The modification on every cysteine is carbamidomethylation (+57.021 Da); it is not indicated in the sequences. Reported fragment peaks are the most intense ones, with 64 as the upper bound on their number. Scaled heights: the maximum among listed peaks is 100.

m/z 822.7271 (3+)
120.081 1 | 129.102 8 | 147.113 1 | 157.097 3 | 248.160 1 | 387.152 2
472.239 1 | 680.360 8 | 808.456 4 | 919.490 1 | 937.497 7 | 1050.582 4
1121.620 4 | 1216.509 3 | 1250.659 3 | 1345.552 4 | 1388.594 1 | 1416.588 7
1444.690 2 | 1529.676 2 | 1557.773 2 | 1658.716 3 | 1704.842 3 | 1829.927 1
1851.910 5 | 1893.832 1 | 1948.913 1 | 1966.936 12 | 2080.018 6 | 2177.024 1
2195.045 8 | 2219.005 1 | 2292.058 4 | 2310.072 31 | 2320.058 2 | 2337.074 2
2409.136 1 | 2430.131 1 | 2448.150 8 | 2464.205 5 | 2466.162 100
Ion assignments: -
Peptide call: unassigned
Measured neutral mass: 2465.159 Da

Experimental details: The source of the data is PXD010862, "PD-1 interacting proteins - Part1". The sample is from Mus musculus. Conditions of this sample: material: CD4+ effector T cells; extract: Strep-Tactin affinity purification of PD-1 complexes. Protein cleavage by trypsin. Data were collected on Orbitrap Fusion Lumos. The software merged each recognised isotope cluster into one peak at charge 1.